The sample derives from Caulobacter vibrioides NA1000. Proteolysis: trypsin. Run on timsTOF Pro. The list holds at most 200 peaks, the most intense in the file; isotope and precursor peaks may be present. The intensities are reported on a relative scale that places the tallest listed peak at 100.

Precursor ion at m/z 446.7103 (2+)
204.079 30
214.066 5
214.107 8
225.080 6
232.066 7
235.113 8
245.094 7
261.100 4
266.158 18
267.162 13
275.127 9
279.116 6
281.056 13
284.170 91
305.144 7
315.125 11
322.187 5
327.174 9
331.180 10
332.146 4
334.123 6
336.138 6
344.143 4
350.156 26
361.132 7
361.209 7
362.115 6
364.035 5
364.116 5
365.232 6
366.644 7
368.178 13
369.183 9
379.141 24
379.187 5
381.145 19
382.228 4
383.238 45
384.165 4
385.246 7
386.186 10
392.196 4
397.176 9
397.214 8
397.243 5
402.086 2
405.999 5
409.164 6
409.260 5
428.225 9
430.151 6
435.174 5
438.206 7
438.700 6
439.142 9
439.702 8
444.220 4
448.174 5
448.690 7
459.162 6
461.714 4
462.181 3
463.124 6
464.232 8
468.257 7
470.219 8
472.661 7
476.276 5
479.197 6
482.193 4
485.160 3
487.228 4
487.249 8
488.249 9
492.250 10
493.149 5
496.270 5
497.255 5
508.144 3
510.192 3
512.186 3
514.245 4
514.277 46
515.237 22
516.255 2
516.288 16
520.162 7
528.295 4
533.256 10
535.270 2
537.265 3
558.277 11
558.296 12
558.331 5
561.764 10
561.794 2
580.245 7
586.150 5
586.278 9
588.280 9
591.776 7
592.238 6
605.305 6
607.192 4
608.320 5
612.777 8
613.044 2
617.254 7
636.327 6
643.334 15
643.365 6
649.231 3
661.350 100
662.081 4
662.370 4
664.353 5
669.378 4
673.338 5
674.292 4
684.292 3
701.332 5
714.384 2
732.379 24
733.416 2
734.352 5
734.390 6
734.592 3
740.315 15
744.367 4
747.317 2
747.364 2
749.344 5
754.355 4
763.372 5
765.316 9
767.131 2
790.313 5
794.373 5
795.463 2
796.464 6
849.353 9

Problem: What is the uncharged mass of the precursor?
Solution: Result 891.406 Da; calc: (m/z − 1.00728) × 2.

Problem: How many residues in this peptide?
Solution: It contains 7 residues.

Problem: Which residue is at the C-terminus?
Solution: The residue is lysine (K).

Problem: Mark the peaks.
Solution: 284.170 [y2 +HK] | 383.238 [y3 +V] | 514.277 [y4 +M] | 661.350 [y5 +F] | 331.180 [y5^2] | 732.379 [y6 +A] | 379.141 [b3 +C(cam)AF] | 266.158 [y2-H2O] | 496.270 [y4-H2O] | 497.255 [y4-NH3] | 214.066 [b2-H2O] | 361.132 [b3-H2O] | 204.079 [a2] | 515.237 [internal-FMVH]

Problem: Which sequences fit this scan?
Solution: C(cam)AFMVHK
Certainty: 0.99